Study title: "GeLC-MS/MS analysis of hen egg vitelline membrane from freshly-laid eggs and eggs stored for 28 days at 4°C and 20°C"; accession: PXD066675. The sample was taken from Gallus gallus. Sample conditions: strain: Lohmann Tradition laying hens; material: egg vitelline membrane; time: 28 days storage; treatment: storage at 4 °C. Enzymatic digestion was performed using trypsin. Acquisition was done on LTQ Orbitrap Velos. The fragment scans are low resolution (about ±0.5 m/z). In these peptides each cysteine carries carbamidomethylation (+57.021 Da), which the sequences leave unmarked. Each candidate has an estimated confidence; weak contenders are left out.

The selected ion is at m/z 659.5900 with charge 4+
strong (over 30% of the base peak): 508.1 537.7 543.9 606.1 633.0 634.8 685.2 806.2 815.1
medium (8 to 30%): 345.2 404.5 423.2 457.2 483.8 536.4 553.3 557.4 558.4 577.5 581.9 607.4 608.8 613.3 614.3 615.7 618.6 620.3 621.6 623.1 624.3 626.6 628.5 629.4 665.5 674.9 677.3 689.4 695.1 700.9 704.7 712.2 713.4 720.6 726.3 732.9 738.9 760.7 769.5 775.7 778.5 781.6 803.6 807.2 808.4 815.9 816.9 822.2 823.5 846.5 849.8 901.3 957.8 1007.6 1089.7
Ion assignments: 689.4 -> y6; 508.1 -> y9^2 +PLD; 606.1 -> y11^2 +PV; 634.8 -> y12^2 +G; 815.1 -> y15^2 +PYT; 543.9 -> y15^3; 423.2 -> b3 +FFQ; 536.4 -> b4 +L; 665.5 -> b5 +E; 778.5 -> b6 +I; 1007.6 -> b8 +ND; 713.4 -> b12^2; 806.2 -> y15-H2O^2; 557.4 -> y5-NH3 or y10^2; 685.2 -> y13^2 or b11^2
Assignment: FFQLEINDPYTGPVPLDDKLASR (confidence 0.99)
Elemental formula: C121H183N29O37 | Monoisotopic mass: 2634.3330 Da | Intensity explained: 42% | Bonds covered: 9 of 22 | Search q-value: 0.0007 | Protein match: Long intergenic non-protein coding RNA 954 (LINC00954, A0A8V0XAA5) | Position in protein: 51-73 | Order taken from the database: F1-Q3, N7-D8, P9-T11, P13-V14, P15-D17, D18-R23